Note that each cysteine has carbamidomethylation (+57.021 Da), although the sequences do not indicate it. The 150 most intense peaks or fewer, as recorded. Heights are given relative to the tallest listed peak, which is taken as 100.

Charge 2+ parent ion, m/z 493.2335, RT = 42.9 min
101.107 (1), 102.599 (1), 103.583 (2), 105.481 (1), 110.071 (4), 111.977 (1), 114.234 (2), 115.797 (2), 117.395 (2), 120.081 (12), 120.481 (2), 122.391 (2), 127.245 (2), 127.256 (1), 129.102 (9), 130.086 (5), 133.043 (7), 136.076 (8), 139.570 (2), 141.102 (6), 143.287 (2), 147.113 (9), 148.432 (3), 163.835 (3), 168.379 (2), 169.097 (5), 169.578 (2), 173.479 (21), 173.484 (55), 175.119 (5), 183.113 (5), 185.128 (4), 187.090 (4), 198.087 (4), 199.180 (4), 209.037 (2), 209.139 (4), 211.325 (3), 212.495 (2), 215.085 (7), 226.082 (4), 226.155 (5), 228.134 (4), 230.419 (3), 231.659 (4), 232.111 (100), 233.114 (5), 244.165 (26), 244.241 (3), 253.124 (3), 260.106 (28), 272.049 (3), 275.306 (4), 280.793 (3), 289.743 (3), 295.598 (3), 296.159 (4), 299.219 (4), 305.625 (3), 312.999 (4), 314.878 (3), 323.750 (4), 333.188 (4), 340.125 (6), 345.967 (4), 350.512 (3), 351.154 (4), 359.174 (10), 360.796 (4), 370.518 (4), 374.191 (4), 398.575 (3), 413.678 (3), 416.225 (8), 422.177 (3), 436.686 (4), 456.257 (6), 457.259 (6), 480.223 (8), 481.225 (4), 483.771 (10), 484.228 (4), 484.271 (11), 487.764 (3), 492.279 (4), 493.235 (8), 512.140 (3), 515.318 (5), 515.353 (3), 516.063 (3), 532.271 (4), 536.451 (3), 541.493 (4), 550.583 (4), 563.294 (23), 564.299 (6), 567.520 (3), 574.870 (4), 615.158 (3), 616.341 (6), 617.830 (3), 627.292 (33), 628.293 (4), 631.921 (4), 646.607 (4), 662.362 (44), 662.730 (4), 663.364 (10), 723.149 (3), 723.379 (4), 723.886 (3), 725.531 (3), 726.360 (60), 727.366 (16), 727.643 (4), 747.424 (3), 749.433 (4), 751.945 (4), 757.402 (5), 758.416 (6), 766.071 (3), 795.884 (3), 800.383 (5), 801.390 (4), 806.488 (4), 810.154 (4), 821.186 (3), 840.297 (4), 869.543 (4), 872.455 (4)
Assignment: CVVFM[Oxidation]GTR (prob. 99%)
Mods: oxidation on M5 | Elemental formula: C41H68N12O12S2 | Share of listed intensity explained: 44% | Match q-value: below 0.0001 | Organism: Chlamydomonas reinhardtii
Fragment ions:
a2	232.111
y6	726.360
y6-64	662.362
y5	627.292
b2	260.106
y5-64	563.294
y6 isotope	727.366
immonium F	120.081
b3	359.174
y6-64 isotope	663.364
parent^2+	493.235
y4-64	416.225
y4	480.223
a1	133.043
y5-64 isotope	564.299
a2 isotope	233.114
y1	175.119
y5 isotope	628.293
y4 isotope	481.225
y3	333.188
parent-18^2+	484.228

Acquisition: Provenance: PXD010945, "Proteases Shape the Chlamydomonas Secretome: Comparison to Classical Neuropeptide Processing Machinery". Source organism: Chlamydomonas reinhardtii. Conditions of this sample: material: soluble secretome of mating gametes; extract: SDS-PAGE gel slice, tryptic digest. Digestion of the proteins employed trypsin. Tandem mass spectra were obtained on Orbitrap Fusion by means of HCD fragmentation.